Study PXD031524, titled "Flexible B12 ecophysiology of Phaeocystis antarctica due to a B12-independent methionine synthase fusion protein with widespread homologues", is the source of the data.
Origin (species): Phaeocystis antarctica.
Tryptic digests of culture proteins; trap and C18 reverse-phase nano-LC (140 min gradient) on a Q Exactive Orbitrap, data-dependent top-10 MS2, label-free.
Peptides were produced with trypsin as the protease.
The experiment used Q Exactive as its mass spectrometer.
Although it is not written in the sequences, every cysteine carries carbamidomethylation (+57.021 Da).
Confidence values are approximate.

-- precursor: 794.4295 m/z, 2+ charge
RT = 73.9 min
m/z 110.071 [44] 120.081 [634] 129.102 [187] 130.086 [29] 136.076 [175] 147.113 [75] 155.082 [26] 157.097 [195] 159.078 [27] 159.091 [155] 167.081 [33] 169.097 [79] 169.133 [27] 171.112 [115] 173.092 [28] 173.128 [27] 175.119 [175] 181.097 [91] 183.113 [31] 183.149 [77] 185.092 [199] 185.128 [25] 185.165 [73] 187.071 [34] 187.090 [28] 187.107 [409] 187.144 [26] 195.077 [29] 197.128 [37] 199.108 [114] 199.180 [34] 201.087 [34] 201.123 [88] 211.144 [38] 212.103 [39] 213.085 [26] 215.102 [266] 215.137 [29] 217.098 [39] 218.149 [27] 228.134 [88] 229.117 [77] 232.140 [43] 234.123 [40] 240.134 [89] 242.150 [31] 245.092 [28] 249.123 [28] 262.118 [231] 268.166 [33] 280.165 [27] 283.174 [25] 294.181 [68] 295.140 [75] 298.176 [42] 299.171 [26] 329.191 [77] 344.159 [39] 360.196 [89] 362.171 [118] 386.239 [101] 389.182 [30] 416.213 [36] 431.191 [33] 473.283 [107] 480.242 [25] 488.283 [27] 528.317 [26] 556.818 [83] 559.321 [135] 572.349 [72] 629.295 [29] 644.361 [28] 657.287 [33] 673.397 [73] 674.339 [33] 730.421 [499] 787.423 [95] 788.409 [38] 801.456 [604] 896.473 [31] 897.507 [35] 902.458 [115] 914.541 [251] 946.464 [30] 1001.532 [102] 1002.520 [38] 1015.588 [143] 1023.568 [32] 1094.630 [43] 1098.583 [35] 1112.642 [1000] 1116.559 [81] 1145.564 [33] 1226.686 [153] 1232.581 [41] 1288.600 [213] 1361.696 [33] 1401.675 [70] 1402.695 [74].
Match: DVFNPTLAGTVIQGR, confident, 99%
Modified residues: none; Formula: C70H114N20O22; Calculated monoisotopic mass: 1586.8417 Da; Matched intensity: 60%; Backbone bonds with an ion: 13 of 14; Measured neutral mass: 1586.844 Da
Ions assigned: 120.081 immonium F, 171.112 PT-CO internal, 173.128 TV-CO internal, 175.119 y1+, 181.097 PT-H2O internal, 183.113 TV-H2O internal, 185.128 LA internal, 187.107 a2+, 187.144 TL-CO internal, 197.128 TL-H2O internal, 199.108 PT internal, 201.123 TV internal, 212.103 NP internal, 215.102 b2+, 215.137 TL internal, 232.140 y2+, 234.123 FN-CO internal, 242.150 IQ internal, 262.118 FN internal, 299.171 IQG internal, 344.159 b3-H2O+, 360.196 y3+, 362.171 b3+, 473.283 y4+, 556.818 y11++, 572.349 y5+, 657.287 b6-NH3+, 673.397 y6+, 730.421 y7+, 801.456 y8+, 897.507 y9-NH3+, 914.541 y9+, 1015.588 y10+, 1094.630 y11-H2O+, 1112.642 y11+, 1226.686 y12+
Further peaks fit a co-eluting peptide: SPLGDDVDLDALAER [z=2] - 185.092 b2+, 298.176 b3+, 488.283 y4+, 559.321 y5+, 902.458 y8+, 1288.600 y12+, 1401.675 y13+